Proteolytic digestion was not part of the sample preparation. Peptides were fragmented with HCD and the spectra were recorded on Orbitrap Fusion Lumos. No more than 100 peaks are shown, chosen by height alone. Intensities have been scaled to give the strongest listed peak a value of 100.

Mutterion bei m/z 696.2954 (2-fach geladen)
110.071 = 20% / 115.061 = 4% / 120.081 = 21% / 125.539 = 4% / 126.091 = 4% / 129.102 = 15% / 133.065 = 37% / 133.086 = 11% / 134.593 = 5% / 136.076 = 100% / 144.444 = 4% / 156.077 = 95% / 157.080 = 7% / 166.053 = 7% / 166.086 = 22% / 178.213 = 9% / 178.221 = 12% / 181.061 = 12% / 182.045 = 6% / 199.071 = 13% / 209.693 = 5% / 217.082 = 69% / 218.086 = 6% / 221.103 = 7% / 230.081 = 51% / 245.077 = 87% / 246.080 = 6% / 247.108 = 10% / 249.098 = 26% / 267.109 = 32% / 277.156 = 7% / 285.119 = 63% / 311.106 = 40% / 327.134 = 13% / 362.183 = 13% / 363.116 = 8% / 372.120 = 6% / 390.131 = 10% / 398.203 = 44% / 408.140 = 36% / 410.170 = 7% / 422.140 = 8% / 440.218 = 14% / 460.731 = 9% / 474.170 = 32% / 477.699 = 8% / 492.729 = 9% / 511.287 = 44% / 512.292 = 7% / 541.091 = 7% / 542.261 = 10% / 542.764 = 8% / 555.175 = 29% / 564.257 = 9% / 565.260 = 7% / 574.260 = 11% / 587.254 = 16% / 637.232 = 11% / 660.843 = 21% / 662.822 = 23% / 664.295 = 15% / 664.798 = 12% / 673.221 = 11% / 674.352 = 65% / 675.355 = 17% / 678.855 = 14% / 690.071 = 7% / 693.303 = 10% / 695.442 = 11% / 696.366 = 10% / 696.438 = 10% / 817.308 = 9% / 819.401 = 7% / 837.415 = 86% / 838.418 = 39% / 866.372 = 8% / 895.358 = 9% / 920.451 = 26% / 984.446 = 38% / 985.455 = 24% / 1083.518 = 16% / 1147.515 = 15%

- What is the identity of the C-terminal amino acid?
  Histidine, H.

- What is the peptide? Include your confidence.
  DEYM[+15.9949]YYLIEH (confidence 99%)

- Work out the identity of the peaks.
  - 110.071: Imm-H
- 136.076: Imm-Y
- 156.077: y1
- 157.080: y1 iso1
- 217.082: a2
- 218.086: a2 iso1
- 245.077: b2
- 246.080: b2 iso1
- 267.109: y2-H2O
- 277.156: internal YL
- 285.119: y2
- 311.106: internal YM[+15.9949]
- 327.134: internal YY
- 390.131: b3-H2O
- 398.203: y3
- 408.140: b3
- 440.218: internal YYL
- 460.731: y7-CH4SO++
- 474.170: internal YM[+15.9949]Y
- 492.729: y7++
- 511.287: y4
- 512.292: y4 iso1
- 542.261: y8-CH4SO++
- 542.764: y8-CH4SO++ iso1
- 555.175: b4
- 574.260: y8++
- 587.254: internal M[+15.9949]YYL
- 637.232: internal YM[+15.9949]YY
- 664.295: prec-CH4SO++
- 664.798: prec-CH4SO++ iso1
- 674.352: y5
- 675.355: y5 iso1
- 817.308: b6-CH4SO
- 819.401: y6-H2O
- 837.415: y6
- 838.418: y6 iso1
- 920.451: y7-CH4SO
- 984.446: y7
- 985.455: y7 iso1
- 1083.518: y8-CH4SO
- 1147.515: y8

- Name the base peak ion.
  It is Imm-Y at m/z 136.076: the immonium ion of tyrosine.

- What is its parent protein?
  MHC class II regulatory factor RFX1 (RFX1, P22670), residues 883 to 892.

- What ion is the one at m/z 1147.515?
  Ion y8 is the peak at m/z 1147.515: the last 8 residues (YMYYLIEH), charge 1+.

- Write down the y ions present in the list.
  y1, y2, y3, y4, y5, y6, y7 and y8.